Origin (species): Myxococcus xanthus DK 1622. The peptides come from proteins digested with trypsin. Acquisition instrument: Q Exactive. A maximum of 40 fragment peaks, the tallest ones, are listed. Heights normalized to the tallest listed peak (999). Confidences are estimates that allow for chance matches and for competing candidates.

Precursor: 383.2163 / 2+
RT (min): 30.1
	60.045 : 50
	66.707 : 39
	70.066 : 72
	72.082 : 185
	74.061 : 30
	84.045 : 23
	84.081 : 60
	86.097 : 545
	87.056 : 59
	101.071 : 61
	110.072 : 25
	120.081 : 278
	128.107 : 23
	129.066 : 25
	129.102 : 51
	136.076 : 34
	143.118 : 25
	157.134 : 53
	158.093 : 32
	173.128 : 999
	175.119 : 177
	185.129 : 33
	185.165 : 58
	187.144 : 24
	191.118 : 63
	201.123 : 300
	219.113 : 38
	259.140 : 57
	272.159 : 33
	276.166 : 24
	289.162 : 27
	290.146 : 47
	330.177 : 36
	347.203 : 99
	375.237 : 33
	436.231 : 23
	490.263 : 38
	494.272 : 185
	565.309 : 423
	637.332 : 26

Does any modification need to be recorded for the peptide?
No, there is none to report.

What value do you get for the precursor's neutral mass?
By the relation M = (m/z − 1.00728) × 2, M is 764.418 Da.

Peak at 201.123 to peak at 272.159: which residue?
That is a gap of 71.036, so it matches alanine (A) (residue mass 71.037).

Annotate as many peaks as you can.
{"175.12": "y1", "276.17": "y2", "347.20": "y3", "494.27": "y4", "565.31": "y5", "201.12": "b2", "272.16": "b3", "490.26": "b5", "158.09": "y1-17", "259.14": "y2-17", "330.18": "y3-17", "60.05": "a1", "173.13": "a2", "157.13": "LA-28 internal", "185.13": "LA internal", "191.12": "AF-28 internal", "219.11": "AF internal", "74.06": "T immonium", "86.10": "L/I immonium", "120.08": "F immonium"}

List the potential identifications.
  SLAFATR - 0.99

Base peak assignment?
Ion a2 is the peak at m/z 173.128: the first 2 residues (SL), charge 1+, minus CO.

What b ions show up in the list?
b2, b3 and b5.

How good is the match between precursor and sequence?
The deviation from the calculated m/z of 383.2163 is -0.1 ppm.

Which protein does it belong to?
Ornithine cyclodeaminase/mu-crystallin family protein (MXAN_7058, Q1CWQ2), residues 163 to 169.